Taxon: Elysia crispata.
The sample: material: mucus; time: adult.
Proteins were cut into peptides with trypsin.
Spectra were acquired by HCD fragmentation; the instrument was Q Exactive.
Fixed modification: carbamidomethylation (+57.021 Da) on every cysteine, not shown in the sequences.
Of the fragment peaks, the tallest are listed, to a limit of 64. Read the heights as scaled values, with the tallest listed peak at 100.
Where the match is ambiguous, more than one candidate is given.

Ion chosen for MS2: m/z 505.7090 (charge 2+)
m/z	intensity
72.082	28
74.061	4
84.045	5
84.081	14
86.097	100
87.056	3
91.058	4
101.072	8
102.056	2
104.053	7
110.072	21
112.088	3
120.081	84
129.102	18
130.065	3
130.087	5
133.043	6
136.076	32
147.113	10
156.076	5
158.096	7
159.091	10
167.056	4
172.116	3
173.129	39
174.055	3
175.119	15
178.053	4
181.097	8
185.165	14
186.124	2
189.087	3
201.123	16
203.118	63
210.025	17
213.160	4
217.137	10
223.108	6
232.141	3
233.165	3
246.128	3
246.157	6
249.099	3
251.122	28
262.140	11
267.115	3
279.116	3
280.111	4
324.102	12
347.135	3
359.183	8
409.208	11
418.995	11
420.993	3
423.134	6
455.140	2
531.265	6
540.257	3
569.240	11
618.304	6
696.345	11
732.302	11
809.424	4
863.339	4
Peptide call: FMYCFDK, 0.99
Mods: only the fixed ones; Precursor error: -0.3 ppm; Intensity explained: 34%; Backbone bonds with an ion: 6 of 6; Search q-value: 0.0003; Source protein: VWFD domain-containing protein (RRG08_056551, A0AAE1CXK0); Taxon: Elysia crispata; Residues whose order the peaks leave open: none
Identified fragments: y1 (147.113), y2 (262.140), y3 (409.208), y4 (569.240), y5 (732.302), y6 (863.339), b2 (279.116), y1-H2O (129.102), y1-NH3 (130.087), a2 (251.122), CFD internal (423.134), MYC internal (455.140), immonium K-NH3 (84.081), immonium M (104.053), immonium F (120.081), immonium C(cam) (133.043), immonium Y (136.076)